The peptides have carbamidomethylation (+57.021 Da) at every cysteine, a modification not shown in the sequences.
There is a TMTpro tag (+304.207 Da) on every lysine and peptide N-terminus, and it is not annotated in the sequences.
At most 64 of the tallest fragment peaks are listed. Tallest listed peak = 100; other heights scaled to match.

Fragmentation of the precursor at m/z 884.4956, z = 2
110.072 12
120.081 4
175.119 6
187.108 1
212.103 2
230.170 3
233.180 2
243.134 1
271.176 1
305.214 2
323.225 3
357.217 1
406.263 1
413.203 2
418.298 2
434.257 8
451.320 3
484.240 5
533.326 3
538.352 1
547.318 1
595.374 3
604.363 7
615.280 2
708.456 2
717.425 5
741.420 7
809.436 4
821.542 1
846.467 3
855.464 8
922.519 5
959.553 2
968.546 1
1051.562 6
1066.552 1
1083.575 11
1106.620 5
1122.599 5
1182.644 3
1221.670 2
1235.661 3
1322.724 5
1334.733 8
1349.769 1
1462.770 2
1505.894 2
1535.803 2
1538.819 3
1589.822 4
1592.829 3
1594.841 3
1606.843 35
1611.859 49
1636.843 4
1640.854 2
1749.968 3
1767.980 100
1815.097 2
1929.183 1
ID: EVEFLEAVTSALR
Reliability: firm
Modified residues: only the fixed ones
Elemental formula: C73[13C]7H131N17[15N]2O25
Bond coverage: 10 of 12
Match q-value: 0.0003
Stretches of unproven order: S10-L12
Annotation: {"175.12": "y1", "547.32": "y5", "717.43": "y7", "846.47": "y8", "959.55": "y9", "1106.62": "y10", "1235.66": "y11", "1334.73": "y12", "434.26": "b1", "533.33": "b2", "809.44": "b4", "922.52": "b5", "1051.56": "b6", "1122.60": "b7", "1221.67": "b8", "1322.72": "b9", "271.18": "y2-NH3", "1462.77": "b11-H2O", "406.26": "a1", "1767.98": "p", "120.08": "F immonium", "305.21": "cleaved tag"}

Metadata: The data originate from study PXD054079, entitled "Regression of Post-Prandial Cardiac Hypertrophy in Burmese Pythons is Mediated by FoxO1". The sample was taken from Python bivittatus. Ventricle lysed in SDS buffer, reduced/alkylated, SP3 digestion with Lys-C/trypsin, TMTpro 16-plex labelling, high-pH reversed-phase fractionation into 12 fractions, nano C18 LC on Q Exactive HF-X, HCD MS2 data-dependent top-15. Sample details: material: heart ventricle tissue; mixed: pooled feeding timepoints (TMT multiplex). Proteins were digested with trypsin. The peptides were measured on Q Exactive HF-X. The peak lists were processed by MaxQuant, which moves fragments of known charge to their 1+ m/z.